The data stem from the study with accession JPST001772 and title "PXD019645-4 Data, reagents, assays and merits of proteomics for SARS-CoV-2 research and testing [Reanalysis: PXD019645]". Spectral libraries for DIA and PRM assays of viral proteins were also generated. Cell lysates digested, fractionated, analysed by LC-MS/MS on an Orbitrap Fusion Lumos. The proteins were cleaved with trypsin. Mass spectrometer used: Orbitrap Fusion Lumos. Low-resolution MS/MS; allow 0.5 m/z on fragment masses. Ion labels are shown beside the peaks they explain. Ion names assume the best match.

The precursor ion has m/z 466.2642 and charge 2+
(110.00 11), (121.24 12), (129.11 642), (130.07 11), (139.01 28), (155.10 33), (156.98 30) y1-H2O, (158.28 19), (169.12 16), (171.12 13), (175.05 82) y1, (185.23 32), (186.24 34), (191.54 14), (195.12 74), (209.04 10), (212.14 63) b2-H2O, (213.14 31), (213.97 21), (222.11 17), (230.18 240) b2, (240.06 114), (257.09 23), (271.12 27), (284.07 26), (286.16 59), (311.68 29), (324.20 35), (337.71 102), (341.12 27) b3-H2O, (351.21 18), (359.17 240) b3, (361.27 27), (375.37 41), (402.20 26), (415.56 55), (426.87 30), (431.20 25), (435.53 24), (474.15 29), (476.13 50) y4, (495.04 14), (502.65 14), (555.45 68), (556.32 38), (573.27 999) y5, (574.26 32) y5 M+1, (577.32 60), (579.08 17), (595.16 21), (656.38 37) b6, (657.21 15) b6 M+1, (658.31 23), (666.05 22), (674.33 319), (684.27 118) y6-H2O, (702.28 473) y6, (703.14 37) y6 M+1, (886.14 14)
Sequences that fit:
#1 TKEPVTTR (very high, 99%)
Molecular formula: C39H70N12O14
Monoisotopic mass: 930.5134 Da
Share of listed intensity explained: 51%
Bond coverage: 5 of 7
Measured neutral mass: 930.514 Da